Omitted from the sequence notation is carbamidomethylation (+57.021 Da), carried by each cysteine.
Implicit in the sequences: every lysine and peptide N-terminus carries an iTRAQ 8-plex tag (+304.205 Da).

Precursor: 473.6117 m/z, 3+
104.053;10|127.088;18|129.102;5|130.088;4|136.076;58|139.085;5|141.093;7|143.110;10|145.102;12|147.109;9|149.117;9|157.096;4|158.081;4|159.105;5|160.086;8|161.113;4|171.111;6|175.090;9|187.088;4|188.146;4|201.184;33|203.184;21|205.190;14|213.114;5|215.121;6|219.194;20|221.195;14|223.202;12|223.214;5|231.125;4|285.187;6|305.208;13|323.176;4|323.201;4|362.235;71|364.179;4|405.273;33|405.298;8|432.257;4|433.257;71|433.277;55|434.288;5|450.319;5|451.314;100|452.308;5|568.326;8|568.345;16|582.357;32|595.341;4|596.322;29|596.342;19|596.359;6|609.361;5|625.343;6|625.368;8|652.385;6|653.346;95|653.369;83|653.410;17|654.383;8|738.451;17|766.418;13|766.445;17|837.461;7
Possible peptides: {"GAYGLAMK": "99%"}
Calculated monoisotopic mass: 1417.8213 Da | Cleavages seen: 7 of 7 | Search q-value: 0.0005 | Precursor neutral mass: 1417.813 Da | Order not fixed by the main ion series: none
Peak identities: imm M = 104.05 | imm Y = 136.08 | b1 = 362.24 | a2 = 405.27 | b2 = 433.28 | y1-NH3 = 434.29 | y1 = 451.31 | a3 = 568.35 | y2 = 582.36 | b3 = 596.34 | b4 = 653.35 | b5 = 766.45 | b6 = 837.46

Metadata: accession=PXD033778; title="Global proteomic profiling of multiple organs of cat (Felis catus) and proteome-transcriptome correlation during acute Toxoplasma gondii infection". Derived from Felis catus. Sample conditions: time: 7 days post-infection. Digestion: trypsin. Data were collected on TripleTOF 5600.